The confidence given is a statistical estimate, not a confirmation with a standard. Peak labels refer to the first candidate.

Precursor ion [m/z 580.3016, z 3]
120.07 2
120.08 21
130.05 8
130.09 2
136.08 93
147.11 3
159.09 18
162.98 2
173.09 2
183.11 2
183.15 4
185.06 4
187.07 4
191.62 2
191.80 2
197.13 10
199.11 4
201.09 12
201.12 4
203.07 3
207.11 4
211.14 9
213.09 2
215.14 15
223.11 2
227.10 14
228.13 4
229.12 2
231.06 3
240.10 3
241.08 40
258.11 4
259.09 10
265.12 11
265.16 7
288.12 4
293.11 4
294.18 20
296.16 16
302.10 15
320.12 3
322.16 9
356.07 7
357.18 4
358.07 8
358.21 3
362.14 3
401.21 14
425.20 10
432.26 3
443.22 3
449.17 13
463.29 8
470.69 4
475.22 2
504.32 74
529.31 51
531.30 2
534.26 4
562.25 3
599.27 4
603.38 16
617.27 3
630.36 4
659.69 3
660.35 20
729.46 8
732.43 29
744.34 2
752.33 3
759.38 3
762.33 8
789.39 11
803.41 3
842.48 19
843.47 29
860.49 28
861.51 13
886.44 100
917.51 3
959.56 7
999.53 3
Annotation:
147.11	y(1)
294.18	y(2)
504.32	y(4)
603.38	y(5)
732.43	y(6)
860.49	y(7)
959.56	y(8)
443.22	b(4)
617.27	b(6)
130.09	y(1)-17
842.48	y(7)-18
843.47	y(7)-17
296.16	b(3)-18
425.20	b(4)-18
599.27	b(6)-18
762.33	b(7)-18
215.14	a(2)
173.09	int(AE-28)
183.15	int(PI-28)
197.13	int(VP)
201.09	int(AE)
201.12	int(EV-28)
211.14	int(PI)
228.13	int(VQ)
229.12	int(EV)
240.10	int(QE-18)
258.11	int(QE)
288.12	int(AES)
357.18	int(VQE)
358.21	int(PIF)
120.08	immonium F
136.08	immonium Y
Best hit: EIAESSYVQEVPIFK, probability 99%
Matched intensity: 50%
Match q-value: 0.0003
Observed mass: 1737.883 Da
Order not fixed by the main ion series: E1-E4, P12-I13

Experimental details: The study covers Spodoptera frugiperda and Trichoplusia ni. Experimental condition: strain: High Five; material: cells; extract: tryptic peptides, high pH reversed-phase prefractionated; method: MaxQuant Andromeda peak list, HCD FTMS. The digestion used trypsin. Note that fragments of known charge are reported as if singly charged.